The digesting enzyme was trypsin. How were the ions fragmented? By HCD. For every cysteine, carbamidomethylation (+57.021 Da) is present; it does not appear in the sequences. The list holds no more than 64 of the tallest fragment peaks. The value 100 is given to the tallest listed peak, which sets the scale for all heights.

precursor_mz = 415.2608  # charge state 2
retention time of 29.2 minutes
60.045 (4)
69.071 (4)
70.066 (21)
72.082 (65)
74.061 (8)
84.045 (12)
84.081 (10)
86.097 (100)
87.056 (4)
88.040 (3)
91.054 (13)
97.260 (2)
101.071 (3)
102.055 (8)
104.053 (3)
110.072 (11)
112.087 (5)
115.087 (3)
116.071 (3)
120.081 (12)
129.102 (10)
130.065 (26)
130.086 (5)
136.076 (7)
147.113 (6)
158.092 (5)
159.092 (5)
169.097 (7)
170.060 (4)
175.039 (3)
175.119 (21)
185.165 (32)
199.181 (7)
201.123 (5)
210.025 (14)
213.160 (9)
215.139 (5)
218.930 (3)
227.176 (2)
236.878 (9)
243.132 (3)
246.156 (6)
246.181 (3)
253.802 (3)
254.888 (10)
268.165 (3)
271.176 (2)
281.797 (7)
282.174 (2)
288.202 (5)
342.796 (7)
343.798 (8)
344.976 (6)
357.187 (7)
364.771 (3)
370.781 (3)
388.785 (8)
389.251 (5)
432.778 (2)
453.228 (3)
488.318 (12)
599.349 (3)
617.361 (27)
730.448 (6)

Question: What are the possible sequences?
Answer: VLEVTLR
Match probability: 0.99

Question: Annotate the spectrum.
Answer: 86.097 immonium L/I | 72.082 immonium V | 185.165 a2 | 617.361 y5 | 175.119 y1 | 488.318 y4 | 84.045 immonium E-18 | 213.160 b2 | 74.061 immonium T | 102.055 immonium E | 730.448 y6 | 158.092 y1-17 | 112.087 immonium R-17 | 201.123 internal-VT | 389.251 y3 | 288.202 y2 | 215.139 internal-TL | 599.349 y5-18 | 243.132 internal-LE | 271.176 y2-17

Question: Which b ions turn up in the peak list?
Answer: b2.

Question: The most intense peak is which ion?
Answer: m/z 86.097 represents immonium L/I, namely the immonium ion of leucine or isoleucine.

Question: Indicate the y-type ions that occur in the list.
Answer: y1, y2, y3, y4, y5 and y6.